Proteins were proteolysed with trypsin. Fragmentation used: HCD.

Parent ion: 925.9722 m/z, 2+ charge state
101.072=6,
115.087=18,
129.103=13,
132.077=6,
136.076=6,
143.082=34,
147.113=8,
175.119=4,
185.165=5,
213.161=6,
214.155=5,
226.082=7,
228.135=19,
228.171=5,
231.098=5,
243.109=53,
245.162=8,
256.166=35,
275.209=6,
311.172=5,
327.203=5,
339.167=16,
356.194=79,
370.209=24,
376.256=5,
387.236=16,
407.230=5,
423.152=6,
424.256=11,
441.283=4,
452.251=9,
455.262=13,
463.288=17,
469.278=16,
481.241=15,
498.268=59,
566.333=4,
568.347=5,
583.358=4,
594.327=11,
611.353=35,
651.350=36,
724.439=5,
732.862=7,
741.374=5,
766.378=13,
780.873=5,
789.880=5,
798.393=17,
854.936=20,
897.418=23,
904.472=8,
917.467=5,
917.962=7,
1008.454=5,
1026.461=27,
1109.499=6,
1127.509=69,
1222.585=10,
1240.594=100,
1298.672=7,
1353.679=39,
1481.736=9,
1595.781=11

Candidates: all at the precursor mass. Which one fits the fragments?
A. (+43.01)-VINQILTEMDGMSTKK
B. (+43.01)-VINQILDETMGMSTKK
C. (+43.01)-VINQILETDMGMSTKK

It's A: (+43.01)-VINQILTEMDGMSTKK. A count of matched b and y ions gives 23 for A, 20 for B and 21 for C.

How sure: 0.99
Matched peaks: {"1240.594": "y11", "356.194": "int. INQ", "1127.509": "y10", "498.268": "b4", "243.109": "int. NQ", "1353.679": "y12", "651.350": "y6", "611.353": "b5", "256.166": "b2", "143.082": "b1", "1026.461": "y9", "370.209": "b3", "897.418": "y8", "854.936": "y15 2+", "228.135": "int. IN", "115.087": "a1", "463.288": "y4", "798.393": "y14 2+", "469.278": "int. INQI", "481.241": "b4-NH3", "129.103": "y1-H2O", "766.378": "y7", "1595.781": "y14", "594.327": "y5", "1222.585": "y11-H2O", "1481.736": "y13", "147.113": "y1", "732.862": "y13-NH3 2+", "917.962": "precursor-NH3 2+ 13C", "101.072": "immonium Q", "1109.499": "y10-H2O", "275.209": "y2", "376.256": "y3", "917.467": "precursor-NH3 2+", "1008.454": "y9-H2O", "789.880": "y14-NH3 2+", "228.171": "a2", "724.439": "b6", "741.374": "y13 2+", "231.098": "int. TE", "583.358": "a5"}